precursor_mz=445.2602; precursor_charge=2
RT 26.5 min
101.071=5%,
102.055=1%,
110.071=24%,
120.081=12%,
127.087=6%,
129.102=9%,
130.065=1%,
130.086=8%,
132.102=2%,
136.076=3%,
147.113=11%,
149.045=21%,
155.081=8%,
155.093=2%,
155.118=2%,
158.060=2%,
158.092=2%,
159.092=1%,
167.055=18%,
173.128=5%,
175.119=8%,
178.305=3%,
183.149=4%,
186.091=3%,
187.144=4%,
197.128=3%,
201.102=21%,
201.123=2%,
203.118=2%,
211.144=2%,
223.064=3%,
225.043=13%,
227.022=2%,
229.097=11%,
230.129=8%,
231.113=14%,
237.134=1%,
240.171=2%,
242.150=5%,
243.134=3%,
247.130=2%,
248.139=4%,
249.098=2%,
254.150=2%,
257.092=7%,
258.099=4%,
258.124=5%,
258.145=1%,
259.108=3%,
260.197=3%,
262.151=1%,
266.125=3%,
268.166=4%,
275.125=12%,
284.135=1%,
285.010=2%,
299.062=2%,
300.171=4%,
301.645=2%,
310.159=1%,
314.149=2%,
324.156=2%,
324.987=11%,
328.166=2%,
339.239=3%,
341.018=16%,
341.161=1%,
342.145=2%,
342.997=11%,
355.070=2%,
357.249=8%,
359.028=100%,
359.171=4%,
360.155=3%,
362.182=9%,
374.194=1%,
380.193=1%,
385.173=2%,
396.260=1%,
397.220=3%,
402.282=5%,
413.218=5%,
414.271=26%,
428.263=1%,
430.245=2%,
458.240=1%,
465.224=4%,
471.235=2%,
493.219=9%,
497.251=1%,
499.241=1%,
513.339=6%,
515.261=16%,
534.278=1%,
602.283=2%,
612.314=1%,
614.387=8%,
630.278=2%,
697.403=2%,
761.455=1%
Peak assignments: 414.271 [y4], 515.261 [b5-H2O], 120.081 [Imm-F], 147.113 [y1], 129.102 [y1-H2O], 357.249 [y3], 130.086 [y1-NH3], 614.387 [y6], 513.339 [y5], 101.071 [a1], 258.124 [b2-H2O], 359.171 [b3-H2O], 248.139 [a2], 268.166 [internal GPL], 259.108 [b2-NH3], 260.197 [y2], 360.155 [b3-NH3], 339.239 [y3-H2O], 254.150 [internal VGP], 761.455 [y7], 258.145 [internal TVG], 612.314 [b6-H2O], 458.240 [b4-H2O], 396.260 [y4-H2O]
Possible identities:
  QFTVGPLK [high]
PTMs: none; Theoretical neutral mass: 888.5069 Da; Mass error: -1.2 ppm; Explained intensity: 24%; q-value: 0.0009; Precursor neutral mass: 888.506 Da; Peptide ends: one end was not made by the enzyme; Order taken from the database: none

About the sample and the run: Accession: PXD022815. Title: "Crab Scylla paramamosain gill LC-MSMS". Species sampled: Scylla paramamosain. The digest was prepared with trypsin. The instrument was Orbitrap Fusion Lumos, and the fragmentation method was HCD.